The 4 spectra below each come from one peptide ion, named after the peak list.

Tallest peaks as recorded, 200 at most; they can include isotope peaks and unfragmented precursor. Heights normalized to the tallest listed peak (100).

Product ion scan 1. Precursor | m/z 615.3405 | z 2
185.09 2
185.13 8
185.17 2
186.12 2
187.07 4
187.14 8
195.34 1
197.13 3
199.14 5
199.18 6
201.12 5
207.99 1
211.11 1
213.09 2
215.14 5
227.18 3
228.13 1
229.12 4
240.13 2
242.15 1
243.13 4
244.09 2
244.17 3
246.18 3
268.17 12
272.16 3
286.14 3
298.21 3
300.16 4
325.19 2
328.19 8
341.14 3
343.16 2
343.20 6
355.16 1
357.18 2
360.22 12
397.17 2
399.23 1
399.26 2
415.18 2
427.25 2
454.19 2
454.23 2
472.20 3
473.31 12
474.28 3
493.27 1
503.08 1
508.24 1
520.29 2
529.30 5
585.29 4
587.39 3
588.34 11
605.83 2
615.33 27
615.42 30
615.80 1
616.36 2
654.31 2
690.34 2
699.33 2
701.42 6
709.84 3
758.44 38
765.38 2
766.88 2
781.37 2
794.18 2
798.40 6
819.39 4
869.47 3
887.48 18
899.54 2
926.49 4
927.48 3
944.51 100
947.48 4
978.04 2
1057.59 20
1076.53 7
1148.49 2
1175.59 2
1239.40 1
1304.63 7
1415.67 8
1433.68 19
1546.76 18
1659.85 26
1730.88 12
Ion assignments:
246.18 → y2
360.22 → y3
473.31 → y4
588.34 → y5
701.42 → y6
758.44 → y7
887.48 → y8
944.51 → y9
1057.59 → y10
529.30 → y10(2+)
343.20 → b4
869.47 → y8-H2O
926.49 → y9-H2O
927.48 → y9-NH3
520.29 → y10-H2O(2+)
268.17 → b3-H2O
325.19 → b4-H2O
454.23 → b5-H2O
187.07 → internal GE
187.14 → internal TI-CO
197.13 → internal TI-H2O
201.12 → internal LD-CO
215.14 → internal TI
228.13 → internal IN
229.12 → internal LD
244.09 → internal GEG
272.16 → internal TIG
286.14 → internal GLD
300.16 → internal IGE
343.16 → internal DIN
357.18 → internal IGEG
399.23 → internal GLDI
415.18 → internal EGLD
Match: ATIGEGLDINVK (0.99)
Error: +0.1 ppm | Observed mass: 1228.666 Da | Residues the ladder does not order: A1-T2, V11-K12

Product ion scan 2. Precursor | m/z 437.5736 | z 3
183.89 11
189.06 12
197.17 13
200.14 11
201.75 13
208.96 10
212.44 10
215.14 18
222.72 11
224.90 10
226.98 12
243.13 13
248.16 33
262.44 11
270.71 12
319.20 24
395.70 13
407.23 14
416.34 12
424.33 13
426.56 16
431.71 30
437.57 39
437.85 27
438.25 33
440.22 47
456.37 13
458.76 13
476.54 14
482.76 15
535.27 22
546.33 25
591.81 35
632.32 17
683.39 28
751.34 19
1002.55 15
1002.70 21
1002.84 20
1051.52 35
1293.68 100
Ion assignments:
248.16 → y2
319.20 → y3
546.33 → y5
683.39 → y6
535.27 → y9(2+)
591.81 → y10(2+)
440.22 → b7(2+)
1051.52 → y9-H2O
431.71 → b7-NH3(2+)
437.57 → parent(3+)
Match: KLEEQHNIATK (0.99)
Error: -0.0 ppm | Observed mass: 1309.699 Da | Residues the ladder does not order: E3-Q5, T10-K11

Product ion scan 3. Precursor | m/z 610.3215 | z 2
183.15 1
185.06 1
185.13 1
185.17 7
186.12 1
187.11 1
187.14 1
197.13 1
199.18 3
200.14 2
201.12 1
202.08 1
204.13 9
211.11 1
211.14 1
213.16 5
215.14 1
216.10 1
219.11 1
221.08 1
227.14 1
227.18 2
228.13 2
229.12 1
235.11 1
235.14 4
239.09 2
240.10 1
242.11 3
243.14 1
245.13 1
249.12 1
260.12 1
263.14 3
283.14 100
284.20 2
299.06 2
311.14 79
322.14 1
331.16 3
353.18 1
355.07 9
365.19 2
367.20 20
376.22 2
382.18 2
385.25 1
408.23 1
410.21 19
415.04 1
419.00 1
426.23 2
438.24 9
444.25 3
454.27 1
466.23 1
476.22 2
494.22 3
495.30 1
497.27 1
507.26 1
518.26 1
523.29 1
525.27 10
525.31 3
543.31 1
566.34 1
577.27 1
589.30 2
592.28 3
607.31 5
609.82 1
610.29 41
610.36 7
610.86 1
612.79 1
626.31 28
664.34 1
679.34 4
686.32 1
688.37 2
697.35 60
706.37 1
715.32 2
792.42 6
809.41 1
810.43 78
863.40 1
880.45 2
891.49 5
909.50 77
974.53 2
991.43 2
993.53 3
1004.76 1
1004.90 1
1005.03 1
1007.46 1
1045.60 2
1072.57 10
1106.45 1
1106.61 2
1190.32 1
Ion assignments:
204.13 → y2
367.20 → y3
438.24 → y4
525.27 → y5
263.14 → y5(2+)
626.31 → y6
697.35 → y7
810.43 → y8
909.50 → y9
1072.57 → y10
311.14 → b2
410.21 → b3
523.29 → b4
186.12 → y2-H2O
187.11 → y2-NH3
507.26 → y5-H2O
679.34 → y7-H2O
792.42 → y8-H2O
891.49 → y9-H2O
283.14 → a2
495.30 → a4
185.13 → internal LA
185.17 → internal VL-CO
213.16 → internal VL
235.11 → internal AY
242.11 → internal ATS-H2O
260.12 → internal ATS
284.20 → internal VLA
322.14 → internal SAY
331.16 → internal ATSA
376.22 → internal YVL
385.25 → internal VLAT
Match: FYVLATSAYGK (0.99)
Error: -0.0 ppm | Observed mass: 1218.628 Da | Residues the ladder does not order: G10-K11

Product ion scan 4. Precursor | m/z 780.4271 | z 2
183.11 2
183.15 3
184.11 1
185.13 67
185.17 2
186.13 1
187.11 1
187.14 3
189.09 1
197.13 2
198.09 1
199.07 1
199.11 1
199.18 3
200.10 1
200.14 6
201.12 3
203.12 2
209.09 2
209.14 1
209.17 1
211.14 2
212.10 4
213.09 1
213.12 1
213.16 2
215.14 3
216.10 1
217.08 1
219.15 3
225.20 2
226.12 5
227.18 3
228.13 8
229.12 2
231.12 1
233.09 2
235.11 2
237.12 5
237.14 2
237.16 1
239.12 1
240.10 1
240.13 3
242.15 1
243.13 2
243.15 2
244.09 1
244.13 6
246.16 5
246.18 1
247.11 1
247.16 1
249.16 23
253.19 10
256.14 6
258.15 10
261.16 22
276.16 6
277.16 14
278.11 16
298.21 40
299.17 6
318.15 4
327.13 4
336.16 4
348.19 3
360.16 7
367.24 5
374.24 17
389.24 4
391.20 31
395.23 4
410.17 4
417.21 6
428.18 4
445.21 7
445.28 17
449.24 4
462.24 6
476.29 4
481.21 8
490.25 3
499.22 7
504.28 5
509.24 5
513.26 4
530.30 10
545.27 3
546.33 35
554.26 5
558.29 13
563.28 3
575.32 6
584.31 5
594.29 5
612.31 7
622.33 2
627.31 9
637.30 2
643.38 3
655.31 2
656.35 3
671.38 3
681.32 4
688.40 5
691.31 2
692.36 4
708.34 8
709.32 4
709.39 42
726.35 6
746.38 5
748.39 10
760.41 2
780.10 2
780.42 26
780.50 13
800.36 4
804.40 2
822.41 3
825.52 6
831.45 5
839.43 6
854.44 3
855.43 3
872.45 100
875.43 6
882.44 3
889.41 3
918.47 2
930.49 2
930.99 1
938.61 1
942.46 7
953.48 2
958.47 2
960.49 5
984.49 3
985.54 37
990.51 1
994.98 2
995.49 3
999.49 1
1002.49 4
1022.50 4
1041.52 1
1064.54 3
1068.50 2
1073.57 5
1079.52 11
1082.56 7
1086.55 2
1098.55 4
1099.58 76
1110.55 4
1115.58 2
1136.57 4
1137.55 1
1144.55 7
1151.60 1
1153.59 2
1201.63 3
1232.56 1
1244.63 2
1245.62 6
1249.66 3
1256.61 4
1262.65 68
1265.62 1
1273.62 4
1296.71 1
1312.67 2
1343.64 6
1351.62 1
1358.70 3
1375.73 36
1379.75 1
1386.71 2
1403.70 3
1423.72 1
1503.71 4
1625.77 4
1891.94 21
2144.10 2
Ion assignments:
261.16 → y2
374.24 → y3
445.28 → y4
546.33 → y5
709.39 → y6
872.45 → y7
985.54 → y8
1099.58 → y9
1262.65 → y10
1375.73 → y11
185.13 → b2
298.21 → b3
575.32 → b5
688.40 → b6
1115.58 → b9
243.15 → y2-H2O
244.13 → y2-NH3
692.36 → y6-NH3
854.44 → y7-H2O
855.43 → y7-NH3
1082.56 → y9-NH3
1244.63 → y10-H2O
1245.62 → y10-NH3
1358.70 → y11-NH3
558.29 → b5-NH3
671.38 → b6-NH3
1098.55 → b9-NH3
199.18 → internal IL-CO
200.14 → internal NI-CO
227.18 → internal IL
228.13 → internal NI
249.16 → internal LY-CO
277.16 → internal LY
278.11 → internal YN
299.17 → internal ALN
318.15 → internal YTA-H2O
327.13 → internal YY
336.16 → internal YTA
391.20 → internal LYN
410.17 → internal YYT-H2O
428.18 → internal YYT
449.24 → internal YTAL
499.22 → internal YYTA
504.28 → internal ILYN
554.26 → internal YNIY
186.13 → b2 iso1
Match: AILYNIYYTALNK (0.99)
Error: +0.1 ppm | Observed mass: 1558.840 Da | Residues the ladder does not order: A1-I2, N12-K13

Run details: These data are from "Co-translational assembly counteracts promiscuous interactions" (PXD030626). Source organism: Saccharomyces cerevisiae. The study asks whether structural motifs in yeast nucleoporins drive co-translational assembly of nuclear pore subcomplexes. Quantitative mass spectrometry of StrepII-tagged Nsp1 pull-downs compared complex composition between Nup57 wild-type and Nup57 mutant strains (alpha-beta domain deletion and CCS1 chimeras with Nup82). Proteolytic enzyme: trypsin. Spectrometer: Orbitrap Fusion Lumos. Where isotope peaks gave a fragment's charge, it was converted to its singly charged m/z.